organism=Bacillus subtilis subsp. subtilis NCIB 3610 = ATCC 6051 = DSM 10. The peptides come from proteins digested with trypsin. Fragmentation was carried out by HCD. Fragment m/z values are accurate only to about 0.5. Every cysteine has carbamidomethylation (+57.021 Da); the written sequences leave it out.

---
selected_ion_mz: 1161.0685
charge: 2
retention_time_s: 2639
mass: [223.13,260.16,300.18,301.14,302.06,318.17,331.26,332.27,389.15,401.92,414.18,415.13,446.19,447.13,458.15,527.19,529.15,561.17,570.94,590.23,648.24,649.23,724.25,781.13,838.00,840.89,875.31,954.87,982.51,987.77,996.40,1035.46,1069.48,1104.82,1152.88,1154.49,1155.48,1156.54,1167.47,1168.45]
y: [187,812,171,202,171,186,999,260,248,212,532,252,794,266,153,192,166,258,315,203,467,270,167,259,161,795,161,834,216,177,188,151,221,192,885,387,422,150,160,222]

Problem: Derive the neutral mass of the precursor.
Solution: The m/z less the proton mass (1.00728), all multiplied by 2, is 2320.122 Da.

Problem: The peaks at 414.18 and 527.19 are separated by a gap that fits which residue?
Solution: The separation is 113.01, consistent with leucine or isoleucine (L/I) at residue mass 113.08.

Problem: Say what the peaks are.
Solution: 260.16: y2; 331.26: y3; 414.18: b4; 446.19: y4; 447.13: y4 isotope; 527.19: b5; 561.17: y5; 648.24: y6; 840.89: y15²⁺; 875.31: y8; 954.87: y17²⁺; 982.51: b9; 1069.48: y19²⁺; 1104.82: y20²⁺; 1152.88: parent-NH3²⁺; 1154.49: b11; 1167.47: y10

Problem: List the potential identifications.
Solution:
  IANDIDAIRGDYENLSDDALK: 0.99

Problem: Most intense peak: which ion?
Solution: The peak at m/z 331.26 is assigned to y3, which represents the last 3 residues (ALK), charge 1+.

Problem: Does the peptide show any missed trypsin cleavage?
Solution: 1 missed: after R9.

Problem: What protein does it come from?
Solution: Protein translocase subunit SecA (secA, P28366), residues 22 to 42.

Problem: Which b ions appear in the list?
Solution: b4, b5, b9 and b11.